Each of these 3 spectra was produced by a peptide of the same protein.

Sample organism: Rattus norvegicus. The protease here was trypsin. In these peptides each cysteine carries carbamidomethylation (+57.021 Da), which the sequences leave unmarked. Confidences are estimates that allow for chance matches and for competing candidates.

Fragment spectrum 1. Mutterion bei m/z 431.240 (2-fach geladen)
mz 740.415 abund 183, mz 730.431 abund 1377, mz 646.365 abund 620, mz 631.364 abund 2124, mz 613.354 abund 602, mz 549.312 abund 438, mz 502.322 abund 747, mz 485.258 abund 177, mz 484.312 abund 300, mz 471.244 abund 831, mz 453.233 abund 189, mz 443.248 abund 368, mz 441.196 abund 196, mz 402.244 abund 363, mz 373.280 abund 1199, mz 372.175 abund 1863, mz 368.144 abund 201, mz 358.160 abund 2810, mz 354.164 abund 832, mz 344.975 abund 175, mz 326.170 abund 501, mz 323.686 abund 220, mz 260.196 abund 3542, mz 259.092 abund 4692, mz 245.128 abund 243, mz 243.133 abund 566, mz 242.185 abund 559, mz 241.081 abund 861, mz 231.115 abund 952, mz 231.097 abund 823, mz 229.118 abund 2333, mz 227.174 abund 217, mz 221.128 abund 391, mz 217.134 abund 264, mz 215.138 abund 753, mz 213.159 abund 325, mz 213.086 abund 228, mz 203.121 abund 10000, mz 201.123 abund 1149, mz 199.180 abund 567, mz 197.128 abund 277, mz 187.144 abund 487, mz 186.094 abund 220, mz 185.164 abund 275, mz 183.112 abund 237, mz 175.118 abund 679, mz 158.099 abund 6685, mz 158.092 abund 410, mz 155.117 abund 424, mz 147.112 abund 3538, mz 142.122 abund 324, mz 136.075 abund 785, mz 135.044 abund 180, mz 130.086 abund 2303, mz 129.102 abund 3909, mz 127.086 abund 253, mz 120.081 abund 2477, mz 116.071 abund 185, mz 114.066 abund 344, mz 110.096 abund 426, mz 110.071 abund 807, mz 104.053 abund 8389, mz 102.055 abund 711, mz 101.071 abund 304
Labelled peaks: 102.055 -> immonium E, 104.053 -> immonium M, 129.102 -> y1-H2O, 130.086 -> y1-NH3, 147.112 -> y1, 199.180 -> IL-CO internal, 201.123 -> VE-CO internal, 203.121 -> a2, 215.138 -> EI-CO internal, 227.174 -> IL internal, 229.118 -> VE internal, 231.097 -> EE-CO internal, 231.115 -> b2, 241.081 -> EE-H2O internal, 242.185 -> y2-H2O, 243.133 -> EI internal, 259.092 -> EE internal, 260.196 -> y2, 354.164 -> EEI-H2O internal, 358.160 -> VEE internal, 372.175 -> EEI internal, 373.280 -> y3, 471.244 -> VEEI internal, 484.312 -> y4-H2O, 485.258 -> EEIL internal, 502.322 -> y4, 613.354 -> y5-H2O, 631.364 -> y5, 730.431 -> y6
ID: MVEEILK 99%

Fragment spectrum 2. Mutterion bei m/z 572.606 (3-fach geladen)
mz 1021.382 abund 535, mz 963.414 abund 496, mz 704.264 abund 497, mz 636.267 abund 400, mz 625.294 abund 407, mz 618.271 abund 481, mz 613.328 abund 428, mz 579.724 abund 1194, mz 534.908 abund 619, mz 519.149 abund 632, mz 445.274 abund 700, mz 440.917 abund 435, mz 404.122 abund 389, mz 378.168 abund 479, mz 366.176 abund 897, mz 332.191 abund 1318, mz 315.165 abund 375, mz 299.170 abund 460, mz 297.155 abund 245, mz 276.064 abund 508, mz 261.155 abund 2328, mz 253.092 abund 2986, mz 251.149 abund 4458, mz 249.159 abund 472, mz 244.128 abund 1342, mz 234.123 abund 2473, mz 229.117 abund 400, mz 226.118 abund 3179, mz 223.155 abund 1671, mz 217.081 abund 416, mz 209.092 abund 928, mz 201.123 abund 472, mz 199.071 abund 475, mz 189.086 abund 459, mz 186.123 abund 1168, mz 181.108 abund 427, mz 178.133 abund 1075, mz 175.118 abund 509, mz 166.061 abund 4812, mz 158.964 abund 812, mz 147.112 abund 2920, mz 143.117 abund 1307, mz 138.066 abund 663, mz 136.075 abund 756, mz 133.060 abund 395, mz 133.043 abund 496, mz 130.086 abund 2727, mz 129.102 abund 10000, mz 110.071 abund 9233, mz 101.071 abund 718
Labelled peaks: 101.071 -> immonium Q, 110.071 -> immonium H, 129.102 -> y1-H2O, 130.086 -> y1-NH3, 133.043 -> immonium C(cam), 147.112 -> y1, 186.123 -> GK internal, 189.086 -> DT-CO internal, 199.071 -> DT-H2O internal, 201.123 -> DI-CO internal, 217.081 -> DT internal, 223.155 -> a2, 229.117 -> DI internal, 244.128 -> y2-NH3, 251.149 -> b2, 253.092 -> HD internal, 261.155 -> y2, 276.064 -> DC internal, 299.170 -> IAN internal, 315.165 -> y3-NH3, 332.191 -> y3, 366.176 -> b3, 404.122 -> DCQ internal, 445.274 -> y4, 519.149 -> DCQD internal, 534.908 -> y14^3+, 625.294 -> b6, 636.267 -> b11^2+, 963.414 -> y8
ID: IHDTTGKDCQDIANK 99%

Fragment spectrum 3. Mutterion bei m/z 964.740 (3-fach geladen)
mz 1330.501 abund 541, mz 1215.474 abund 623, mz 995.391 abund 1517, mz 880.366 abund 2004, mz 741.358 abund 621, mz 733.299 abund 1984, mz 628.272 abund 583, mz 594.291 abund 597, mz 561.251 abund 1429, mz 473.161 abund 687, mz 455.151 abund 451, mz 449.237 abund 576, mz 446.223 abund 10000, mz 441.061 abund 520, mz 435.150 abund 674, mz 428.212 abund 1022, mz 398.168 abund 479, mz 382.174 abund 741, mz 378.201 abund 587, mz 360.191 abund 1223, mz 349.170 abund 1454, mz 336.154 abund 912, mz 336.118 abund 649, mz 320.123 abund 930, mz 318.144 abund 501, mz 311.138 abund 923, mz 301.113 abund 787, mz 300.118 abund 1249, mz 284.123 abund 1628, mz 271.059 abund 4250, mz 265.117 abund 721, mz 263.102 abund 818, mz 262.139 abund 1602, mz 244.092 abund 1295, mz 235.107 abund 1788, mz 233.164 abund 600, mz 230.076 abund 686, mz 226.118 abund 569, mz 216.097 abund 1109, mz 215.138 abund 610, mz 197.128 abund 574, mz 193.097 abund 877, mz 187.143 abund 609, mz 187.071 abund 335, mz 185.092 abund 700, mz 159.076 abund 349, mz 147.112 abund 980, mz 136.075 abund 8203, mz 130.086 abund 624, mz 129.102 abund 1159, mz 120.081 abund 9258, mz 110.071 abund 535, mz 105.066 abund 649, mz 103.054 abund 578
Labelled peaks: 120.081 -> immonium F, 129.102 -> y1-H2O, 130.086 -> y1-NH3, 136.075 -> immonium Y, 147.112 -> y1, 159.076 -> DA-CO internal, 185.092 -> PS internal, 187.071 -> DA internal, 187.143 -> a2, 197.128 -> b2-H2O, 215.138 -> b2, 230.076 -> GGD internal, 235.107 -> YA internal, 244.092 -> GDA internal, 262.139 -> y2, 263.102 -> FD internal, 265.117 -> TY internal, 300.118 -> DPS internal, 301.113 -> GGDA internal, 311.138 -> YF internal, 318.144 -> TYA-H2O internal, 320.123 -> FDG internal, 336.118 -> DGY internal, 336.154 -> TYA internal, 349.170 -> y3, 360.191 -> b3-H2O, 378.201 -> b3, 382.174 -> AYF internal, 398.168 -> YAY internal, 428.212 -> y4-H2O, 435.150 -> DFGD internal, 446.223 -> y4, 449.237 -> b4, 561.251 -> y5, 594.291 -> b5-H2O, 733.299 -> y7, 741.358 -> b6-H2O, 880.366 -> y8, 995.391 -> y9, 1215.474 -> y11, 1330.501 -> y12
ID: LTYAYFIGGDAGDAFDGYDFGDDPSDK 99%

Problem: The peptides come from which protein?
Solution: Fibrinogen gamma chain (Fgg, P02680).

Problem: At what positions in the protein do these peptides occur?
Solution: MVEEILK (115-121), IHDTTGKDCQDIANK (171-185), LTYAYFIGGDAGDAFDGYDFGDDPSDK (302-328).

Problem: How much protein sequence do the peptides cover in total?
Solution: Together they cover 49 out of 445 residues (11%).